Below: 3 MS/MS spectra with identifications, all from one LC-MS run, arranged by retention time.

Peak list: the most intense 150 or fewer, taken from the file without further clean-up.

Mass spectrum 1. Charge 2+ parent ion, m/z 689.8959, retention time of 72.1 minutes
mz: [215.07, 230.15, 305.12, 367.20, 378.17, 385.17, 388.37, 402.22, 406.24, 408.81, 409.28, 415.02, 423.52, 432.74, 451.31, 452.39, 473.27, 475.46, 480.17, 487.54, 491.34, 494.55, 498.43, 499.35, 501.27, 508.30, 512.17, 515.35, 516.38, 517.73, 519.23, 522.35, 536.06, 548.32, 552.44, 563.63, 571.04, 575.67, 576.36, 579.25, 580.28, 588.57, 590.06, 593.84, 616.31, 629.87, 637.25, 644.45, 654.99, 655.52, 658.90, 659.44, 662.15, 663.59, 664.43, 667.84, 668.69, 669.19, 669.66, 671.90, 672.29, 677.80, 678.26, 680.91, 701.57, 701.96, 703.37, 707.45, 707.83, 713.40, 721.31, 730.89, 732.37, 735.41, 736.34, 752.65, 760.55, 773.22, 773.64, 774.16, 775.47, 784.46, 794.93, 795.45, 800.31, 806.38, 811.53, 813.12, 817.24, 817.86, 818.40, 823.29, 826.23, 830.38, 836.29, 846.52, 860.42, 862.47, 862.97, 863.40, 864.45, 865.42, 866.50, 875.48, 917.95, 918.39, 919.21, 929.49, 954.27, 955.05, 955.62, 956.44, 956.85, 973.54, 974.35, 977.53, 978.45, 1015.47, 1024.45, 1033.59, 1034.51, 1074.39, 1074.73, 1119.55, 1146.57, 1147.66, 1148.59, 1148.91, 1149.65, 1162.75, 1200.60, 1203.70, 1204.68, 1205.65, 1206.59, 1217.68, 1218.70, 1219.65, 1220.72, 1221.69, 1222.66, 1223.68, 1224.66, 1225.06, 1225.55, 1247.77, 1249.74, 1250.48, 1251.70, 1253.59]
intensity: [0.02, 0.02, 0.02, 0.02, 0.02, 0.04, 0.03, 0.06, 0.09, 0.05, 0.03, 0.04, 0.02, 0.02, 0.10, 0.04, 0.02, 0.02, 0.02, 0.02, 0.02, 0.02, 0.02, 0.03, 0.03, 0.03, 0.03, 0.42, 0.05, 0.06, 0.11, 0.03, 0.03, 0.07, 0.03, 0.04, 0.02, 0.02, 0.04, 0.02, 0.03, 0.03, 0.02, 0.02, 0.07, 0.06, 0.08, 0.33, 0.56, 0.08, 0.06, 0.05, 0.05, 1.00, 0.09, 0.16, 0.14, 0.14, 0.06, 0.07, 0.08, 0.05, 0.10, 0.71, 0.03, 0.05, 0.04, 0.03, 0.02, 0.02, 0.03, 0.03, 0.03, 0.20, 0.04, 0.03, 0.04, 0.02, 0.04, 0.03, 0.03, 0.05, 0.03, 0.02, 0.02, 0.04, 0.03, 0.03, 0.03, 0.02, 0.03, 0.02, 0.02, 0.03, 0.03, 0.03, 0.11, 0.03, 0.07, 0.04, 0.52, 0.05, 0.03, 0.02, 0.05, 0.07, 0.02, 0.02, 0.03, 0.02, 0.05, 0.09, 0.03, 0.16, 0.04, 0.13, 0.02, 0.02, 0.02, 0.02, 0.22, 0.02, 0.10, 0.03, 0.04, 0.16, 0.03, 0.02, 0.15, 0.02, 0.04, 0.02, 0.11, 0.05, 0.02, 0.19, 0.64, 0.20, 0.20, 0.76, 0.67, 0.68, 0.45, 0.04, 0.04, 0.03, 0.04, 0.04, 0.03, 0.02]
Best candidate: (+304.21)-TLSEELGIGR
Conf.: very strong, 99%
Alternative assignments: n/a
Neutral mass: 1377.777 Da | Order not shown by the fragments: S3-E4
Identified fragments: 680.91 -> p-H2O^2 | 864.45 -> b5 | 515.35 -> y5 | 644.45 -> y6 | 1034.51 -> b7 | 735.41 -> b4 | 973.54 -> y9 | 1147.66 -> b8 | 977.53 -> b6 | 519.23 -> b2 | 1204.68 -> b9 | 860.42 -> y8 | 956.44 -> y9-NH3 | 406.24 -> b1 | 402.22 -> y4 | 865.42 -> b5 iso1 | 1205.65 -> b9 iso1 | 516.38 -> y5 iso1 | 974.35 -> y9 iso1 | 736.34 -> b4 iso1 | 385.17 -> y4-NH3 | 846.52 -> b5-H2O | 501.27 -> b2-H2O | 1148.59 -> b8 iso1 | 707.45 -> a4 | 491.34 -> a2 | 215.07 -> y2-NH3 | 978.45 -> b6 iso1

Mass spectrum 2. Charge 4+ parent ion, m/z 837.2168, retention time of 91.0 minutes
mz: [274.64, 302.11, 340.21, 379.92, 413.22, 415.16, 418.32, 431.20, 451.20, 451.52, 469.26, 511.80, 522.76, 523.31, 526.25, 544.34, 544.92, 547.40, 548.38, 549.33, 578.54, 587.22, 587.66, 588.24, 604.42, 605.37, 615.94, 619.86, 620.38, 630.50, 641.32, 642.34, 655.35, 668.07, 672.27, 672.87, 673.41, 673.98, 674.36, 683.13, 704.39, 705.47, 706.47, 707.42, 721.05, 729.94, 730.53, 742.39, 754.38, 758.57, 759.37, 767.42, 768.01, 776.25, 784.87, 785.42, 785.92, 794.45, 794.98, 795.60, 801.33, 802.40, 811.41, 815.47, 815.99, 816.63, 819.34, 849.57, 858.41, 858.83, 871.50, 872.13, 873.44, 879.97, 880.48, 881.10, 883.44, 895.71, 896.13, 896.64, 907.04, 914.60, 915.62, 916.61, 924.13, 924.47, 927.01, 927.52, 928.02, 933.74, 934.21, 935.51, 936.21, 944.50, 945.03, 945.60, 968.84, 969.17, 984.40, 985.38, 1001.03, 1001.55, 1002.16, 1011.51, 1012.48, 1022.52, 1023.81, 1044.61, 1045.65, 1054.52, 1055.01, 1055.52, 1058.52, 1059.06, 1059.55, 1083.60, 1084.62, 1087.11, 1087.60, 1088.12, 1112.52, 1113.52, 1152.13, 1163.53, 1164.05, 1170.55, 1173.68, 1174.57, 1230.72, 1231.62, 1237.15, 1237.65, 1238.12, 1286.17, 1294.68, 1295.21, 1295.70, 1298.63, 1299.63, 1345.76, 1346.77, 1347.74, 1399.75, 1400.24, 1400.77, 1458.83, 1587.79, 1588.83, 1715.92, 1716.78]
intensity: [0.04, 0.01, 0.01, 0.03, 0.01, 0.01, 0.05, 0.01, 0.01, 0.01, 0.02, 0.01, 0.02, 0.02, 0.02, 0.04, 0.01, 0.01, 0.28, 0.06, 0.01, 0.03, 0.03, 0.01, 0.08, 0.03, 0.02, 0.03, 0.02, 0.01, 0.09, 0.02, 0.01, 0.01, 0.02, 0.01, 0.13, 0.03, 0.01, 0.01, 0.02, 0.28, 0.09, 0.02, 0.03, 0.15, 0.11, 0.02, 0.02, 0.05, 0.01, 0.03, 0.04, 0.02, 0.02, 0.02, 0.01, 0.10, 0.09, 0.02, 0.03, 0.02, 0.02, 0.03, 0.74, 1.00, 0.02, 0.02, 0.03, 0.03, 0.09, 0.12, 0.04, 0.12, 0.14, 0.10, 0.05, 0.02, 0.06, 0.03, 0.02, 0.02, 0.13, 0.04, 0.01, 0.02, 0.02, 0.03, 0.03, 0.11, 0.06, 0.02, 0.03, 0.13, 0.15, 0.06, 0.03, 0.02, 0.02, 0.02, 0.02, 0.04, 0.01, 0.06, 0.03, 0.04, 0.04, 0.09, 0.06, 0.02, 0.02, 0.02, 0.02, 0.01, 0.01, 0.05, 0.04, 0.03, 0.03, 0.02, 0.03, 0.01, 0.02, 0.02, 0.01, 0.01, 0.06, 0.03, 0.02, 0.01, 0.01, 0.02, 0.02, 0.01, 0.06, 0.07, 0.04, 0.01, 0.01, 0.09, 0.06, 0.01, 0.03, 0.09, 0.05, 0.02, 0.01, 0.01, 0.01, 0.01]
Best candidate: (+304.21)-LSVTPIEEGDLEQPPVVHLDDPLPK(+304.21)
Conf.: very strong, 99%
Alternative assignments: n/a
Neutral mass: 3344.838 Da | Order not shown by the fragments: S2-V3, P5-I6, G9-D10, P14-V17, H18-D21, P22-L23, P24-K25
Identified fragments: 815.99 -> y12^2 | 548.38 -> y2 | 705.47 -> b4 | 729.94 -> b11^2 | 880.48 -> y13^2 | 673.41 -> b10^2 | 915.62 -> b6 | 944.50 -> y14^2 | 794.45 -> b12^2 | 871.50 -> y13-NH3^2 or y13-H2O^2 | 1044.61 -> b7 | 706.47 -> b4 iso1 | 1400.24 -> b23^2 | 1345.76 -> b10 | 604.42 -> b3 | 1173.68 -> b8 | 1346.77 -> b10 iso1 | 549.33 -> y2 iso1 | 1294.68 -> b21^2 | 1083.60 -> y7-H2O | 418.32 -> b1 | 758.57 -> y4 | 916.61 -> b6 iso1 | 1087.11 -> y17^2 | 1174.57 -> b8 iso1 | 619.86 -> y8^2 | 379.92 -> y4^2 | 605.37 -> b3 iso1

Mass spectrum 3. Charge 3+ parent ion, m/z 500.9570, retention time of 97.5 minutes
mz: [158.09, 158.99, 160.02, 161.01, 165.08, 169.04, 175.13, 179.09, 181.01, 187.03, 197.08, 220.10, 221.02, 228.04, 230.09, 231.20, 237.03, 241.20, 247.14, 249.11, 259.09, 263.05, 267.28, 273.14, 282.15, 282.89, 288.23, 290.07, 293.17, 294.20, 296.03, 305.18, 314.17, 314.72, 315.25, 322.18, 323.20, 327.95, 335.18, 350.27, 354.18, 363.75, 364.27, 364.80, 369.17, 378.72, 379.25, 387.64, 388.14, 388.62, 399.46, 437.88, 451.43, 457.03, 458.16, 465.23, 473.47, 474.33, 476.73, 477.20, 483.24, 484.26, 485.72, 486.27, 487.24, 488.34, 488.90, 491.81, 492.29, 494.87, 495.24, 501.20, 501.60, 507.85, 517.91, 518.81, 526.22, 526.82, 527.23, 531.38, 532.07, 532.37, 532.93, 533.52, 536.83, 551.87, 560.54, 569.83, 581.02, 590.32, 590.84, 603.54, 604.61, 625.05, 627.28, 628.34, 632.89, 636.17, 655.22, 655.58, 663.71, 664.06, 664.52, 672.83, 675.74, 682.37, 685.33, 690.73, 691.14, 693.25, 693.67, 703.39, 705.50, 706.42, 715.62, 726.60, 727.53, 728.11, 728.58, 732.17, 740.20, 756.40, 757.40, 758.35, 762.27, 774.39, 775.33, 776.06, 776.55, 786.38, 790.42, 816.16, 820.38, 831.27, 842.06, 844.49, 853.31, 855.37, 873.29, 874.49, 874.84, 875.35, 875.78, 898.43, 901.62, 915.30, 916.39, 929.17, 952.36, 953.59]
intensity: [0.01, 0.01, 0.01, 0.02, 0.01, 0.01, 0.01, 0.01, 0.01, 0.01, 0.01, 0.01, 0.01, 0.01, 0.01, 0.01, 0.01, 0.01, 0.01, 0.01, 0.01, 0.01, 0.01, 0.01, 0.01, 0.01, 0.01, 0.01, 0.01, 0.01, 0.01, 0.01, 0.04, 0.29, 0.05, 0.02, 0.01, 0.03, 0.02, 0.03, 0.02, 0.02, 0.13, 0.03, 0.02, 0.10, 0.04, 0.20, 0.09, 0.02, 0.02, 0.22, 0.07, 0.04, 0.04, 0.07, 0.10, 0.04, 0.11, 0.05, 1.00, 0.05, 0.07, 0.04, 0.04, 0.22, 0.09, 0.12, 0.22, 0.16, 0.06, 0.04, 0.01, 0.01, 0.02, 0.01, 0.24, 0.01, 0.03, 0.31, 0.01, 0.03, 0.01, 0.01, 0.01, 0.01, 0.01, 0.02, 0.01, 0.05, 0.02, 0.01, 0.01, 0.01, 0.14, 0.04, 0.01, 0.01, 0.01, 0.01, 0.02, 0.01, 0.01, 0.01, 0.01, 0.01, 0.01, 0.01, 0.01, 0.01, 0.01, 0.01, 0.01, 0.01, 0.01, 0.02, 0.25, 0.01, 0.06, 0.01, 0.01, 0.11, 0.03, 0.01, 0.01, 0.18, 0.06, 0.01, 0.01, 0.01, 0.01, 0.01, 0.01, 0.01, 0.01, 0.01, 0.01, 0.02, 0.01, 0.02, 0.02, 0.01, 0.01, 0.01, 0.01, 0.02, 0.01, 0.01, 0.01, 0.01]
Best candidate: (+304.21)-LLPVFTGM(+15.99)FR
Conf.: very strong, 99%
Alternative assignments: n/a
Neutral mass: 1499.849 Da | Order not shown by the fragments: L1-L2, P3-V4, G7-M8, F9-R10
Identified fragments: 531.38 -> b2 | 727.53 -> b4 | 526.22 -> y4 | 488.34 -> b6^2 | 437.88 -> b5^2 | 387.64 -> y6^2 | 774.39 -> y6 | 494.87 -> p-H2O^3 | 627.28 -> y5 | 364.27 -> b4^2 | 476.73 -> y8-H2O^2 | 378.72 -> y6-H2O^2 | 485.72 -> y8^2 | 775.33 -> y6 iso1 | 590.32 -> b8^2 | 314.17 -> y5^2 | 322.18 -> y2

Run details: The sample was prepared from Streptomyces formicae. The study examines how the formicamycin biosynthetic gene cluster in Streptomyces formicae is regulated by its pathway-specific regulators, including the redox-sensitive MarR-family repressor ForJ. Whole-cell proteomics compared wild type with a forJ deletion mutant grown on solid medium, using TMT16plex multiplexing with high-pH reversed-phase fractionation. Conditions of this sample: material: whole-cell biomass; medium: SFM agar; time: 5 days growth. Proteolytic enzyme: trypsin. Fragment spectra were generated by CID and measured on Orbitrap Eclipse. Fragments were measured at unit resolution, so match them within 0.5 m/z.